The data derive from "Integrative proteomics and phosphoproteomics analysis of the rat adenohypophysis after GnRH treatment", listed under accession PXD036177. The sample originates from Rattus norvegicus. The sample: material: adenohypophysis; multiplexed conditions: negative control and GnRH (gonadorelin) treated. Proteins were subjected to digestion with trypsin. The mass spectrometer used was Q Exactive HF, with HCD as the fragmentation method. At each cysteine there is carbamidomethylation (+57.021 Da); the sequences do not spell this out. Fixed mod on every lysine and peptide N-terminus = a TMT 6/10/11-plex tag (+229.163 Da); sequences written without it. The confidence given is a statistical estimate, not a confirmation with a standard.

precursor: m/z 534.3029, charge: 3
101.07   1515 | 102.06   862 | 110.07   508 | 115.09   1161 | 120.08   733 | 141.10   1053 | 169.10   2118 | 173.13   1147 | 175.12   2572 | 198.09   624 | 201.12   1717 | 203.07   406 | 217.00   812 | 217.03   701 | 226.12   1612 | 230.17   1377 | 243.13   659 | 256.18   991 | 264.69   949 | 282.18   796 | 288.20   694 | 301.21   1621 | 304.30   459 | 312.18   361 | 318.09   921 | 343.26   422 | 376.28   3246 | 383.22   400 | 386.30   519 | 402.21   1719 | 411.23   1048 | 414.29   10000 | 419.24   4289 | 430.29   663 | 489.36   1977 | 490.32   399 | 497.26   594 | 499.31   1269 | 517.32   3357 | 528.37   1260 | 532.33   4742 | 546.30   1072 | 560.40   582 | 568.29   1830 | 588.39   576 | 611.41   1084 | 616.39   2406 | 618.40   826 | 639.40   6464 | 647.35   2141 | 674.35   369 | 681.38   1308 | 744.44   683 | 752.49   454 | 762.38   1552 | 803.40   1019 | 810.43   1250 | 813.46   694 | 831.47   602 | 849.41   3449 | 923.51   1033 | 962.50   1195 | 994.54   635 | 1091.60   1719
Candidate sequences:
1. ALPQLSDDIPFR | firm
Calculated mass: 1599.8823 Da
Error: +2.8 ppm
Bond coverage: 9 of 11
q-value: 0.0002
Protein match: Endoplasmic reticulum lectin (Erlec1, A6JQD3)
Protein's organism: Rattus norvegicus
What each peak is: immonium Q 101.07; immonium F 120.08; internal LS-CO 173.13; y1 175.12; internal LS 201.12; internal SD 203.07; internal PQ 226.12; intact tag 230.17; b1 301.21; internal SDD 318.09; a2 386.30; y3-NH3 402.21; b2 414.29; y3 419.24; y4 532.33; a4 611.41; b4 639.40; y5 647.35; b5 752.49; y6 762.38; y7 849.41; y8 962.50
Looks chimeric with: ISSVQSIVPALEIANAHR (4+, m/z 534.31): y2 312.18; b2 430.29; y4 497.26; b3 517.32; y5 568.29; b4 616.39; y6 681.38; b5 744.44; y7 810.43; b6 831.47; y8 923.51; y9 994.54; y10 1091.60